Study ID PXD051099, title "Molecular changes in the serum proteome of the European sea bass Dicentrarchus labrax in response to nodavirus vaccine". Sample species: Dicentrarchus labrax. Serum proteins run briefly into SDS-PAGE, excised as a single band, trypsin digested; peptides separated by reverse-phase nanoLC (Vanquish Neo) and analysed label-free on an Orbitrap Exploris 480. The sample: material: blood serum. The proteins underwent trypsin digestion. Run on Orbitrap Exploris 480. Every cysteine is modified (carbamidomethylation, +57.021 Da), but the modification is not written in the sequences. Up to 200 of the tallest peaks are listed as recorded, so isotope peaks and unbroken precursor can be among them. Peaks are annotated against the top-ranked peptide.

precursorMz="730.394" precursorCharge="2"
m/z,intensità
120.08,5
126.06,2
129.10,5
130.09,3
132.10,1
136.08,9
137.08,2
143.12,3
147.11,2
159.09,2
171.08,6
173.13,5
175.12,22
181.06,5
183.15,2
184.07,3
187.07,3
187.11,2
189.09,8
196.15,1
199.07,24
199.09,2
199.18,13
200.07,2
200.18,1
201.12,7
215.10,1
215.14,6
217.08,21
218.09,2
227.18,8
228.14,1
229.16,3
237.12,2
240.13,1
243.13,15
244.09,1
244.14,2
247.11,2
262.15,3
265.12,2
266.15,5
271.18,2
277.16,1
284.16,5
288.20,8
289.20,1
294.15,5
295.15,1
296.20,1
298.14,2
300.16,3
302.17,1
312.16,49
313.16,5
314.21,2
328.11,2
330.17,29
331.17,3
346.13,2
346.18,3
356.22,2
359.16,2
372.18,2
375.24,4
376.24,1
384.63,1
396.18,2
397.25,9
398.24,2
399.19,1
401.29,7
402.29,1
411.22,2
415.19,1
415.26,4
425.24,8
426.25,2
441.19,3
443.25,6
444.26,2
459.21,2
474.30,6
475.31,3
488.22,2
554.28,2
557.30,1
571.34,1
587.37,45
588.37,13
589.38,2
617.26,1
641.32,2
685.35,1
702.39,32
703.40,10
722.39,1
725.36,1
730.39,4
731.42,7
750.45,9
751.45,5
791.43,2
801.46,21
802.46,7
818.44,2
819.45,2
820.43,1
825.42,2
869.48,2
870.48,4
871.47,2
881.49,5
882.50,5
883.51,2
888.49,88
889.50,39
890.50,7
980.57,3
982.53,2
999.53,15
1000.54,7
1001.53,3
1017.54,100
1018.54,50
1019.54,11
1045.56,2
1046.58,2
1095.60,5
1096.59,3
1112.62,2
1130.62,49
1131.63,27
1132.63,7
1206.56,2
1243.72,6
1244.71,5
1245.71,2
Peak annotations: y1+ = 175.12, y2+ = 288.20, y3+ = 401.29, y4+ = 587.37, y5+ = 702.39, y6+ = 801.46, y7+ = 888.49, y8+ = 1017.54, y9+ = 1130.62, y10+ = 1243.72, b2+ = 217.08, b3+ = 330.17, b4+ = 443.25, y2-NH3+ = 271.18, y7-H2O+ = 870.48, y8-H2O+ = 999.53, y9-NH3++ = 557.30, b2-H2O+ = 199.07, b3-H2O+ = 312.16, b4-H2O+ = 425.24, b5-H2O+ = 554.28, a2+ = 189.09, a3+ = 302.17, a4+ = 415.26, parent++ = 730.39, internal-SL-CO = 173.13, internal-SV = 187.11, internal-LL-CO = 199.18, internal-SL = 201.12, internal-VD = 215.10, internal-LE-CO = 215.14, internal-LL = 227.18, internal-LE = 243.13, internal-SLL-H2O = 296.20, internal-SLL = 314.21, internal-SVDW = 488.22, imm W = 159.09, b2-H2O+ isotope = 200.07, internal-LL-CO isotope = 200.18, b2+ isotope = 218.09, internal-LE isotope = 244.14, y2+ isotope = 289.20, b3-H2O+ isotope = 313.16, b3+ isotope = 331.17, y3+ isotope = 402.29, b4-H2O+ isotope = 426.25, b4+ isotope = 444.26, y4+ isotope = 588.37, y4+ 2nd isotope = 589.38, y5+ isotope = 703.40, y6+ isotope = 802.46, y7+ isotope = 889.50, y7+ 2nd isotope = 890.50, y8-H2O+ isotope = 1000.54, y8-H2O+ 2nd isotope = 1001.53, y8+ isotope = 1018.54, y8+ 2nd isotope = 1019.54, y9+ isotope = 1131.63, y9+ 2nd isotope = 1132.63, y10+ isotope = 1244.71, y10+ 2nd isotope = 1245.71
Best hit: ESLLESVDWLIR
Probability: 0.99
Chemical formula: C66H106N16O21 | Calculated monoisotopic mass: 1458.7718 Da | Intensity explained: 79% | Cleavages seen: 10 of 11 | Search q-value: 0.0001
Likely co-fragmented peptide: LGIEGGITAGDVTVR, 2+, precursor 729.40. Ions: y3+ = 375.24, y4+ = 474.30, y8+ = 818.44, b10+ = 869.48, y11+ = 1045.56